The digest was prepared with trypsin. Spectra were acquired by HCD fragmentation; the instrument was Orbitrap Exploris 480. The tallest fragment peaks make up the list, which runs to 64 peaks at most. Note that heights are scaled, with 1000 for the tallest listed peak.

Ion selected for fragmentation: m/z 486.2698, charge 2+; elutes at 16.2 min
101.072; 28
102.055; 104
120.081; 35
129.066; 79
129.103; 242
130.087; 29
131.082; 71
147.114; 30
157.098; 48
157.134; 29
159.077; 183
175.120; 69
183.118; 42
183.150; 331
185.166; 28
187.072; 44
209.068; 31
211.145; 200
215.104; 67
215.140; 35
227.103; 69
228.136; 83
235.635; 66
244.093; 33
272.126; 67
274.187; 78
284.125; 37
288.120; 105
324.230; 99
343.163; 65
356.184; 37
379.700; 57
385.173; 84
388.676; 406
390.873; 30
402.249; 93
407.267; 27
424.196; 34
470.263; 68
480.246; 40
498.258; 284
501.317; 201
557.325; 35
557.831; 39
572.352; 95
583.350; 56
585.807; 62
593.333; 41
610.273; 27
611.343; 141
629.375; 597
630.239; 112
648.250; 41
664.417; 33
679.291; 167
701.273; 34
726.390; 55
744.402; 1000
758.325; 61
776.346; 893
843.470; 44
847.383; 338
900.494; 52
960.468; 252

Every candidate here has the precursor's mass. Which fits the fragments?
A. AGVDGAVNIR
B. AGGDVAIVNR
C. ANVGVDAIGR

Choice A (AGVDGAVNIR). b and y ions with a match: 11 for A, 6 for B and 2 for C.

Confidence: 99%
Fragment ions:
- y7, 744.402
- y6, 629.375
- y4, 501.317
- y5, 572.352
- y3, 402.249
- b3, 228.136
- b2, 129.066
- y1, 175.120
- internal GVD, 272.126
- b4, 343.163
- y7-18, 726.390
- y9, 900.494
- y8, 843.470
- internal DGA, 244.093
- a2, 101.072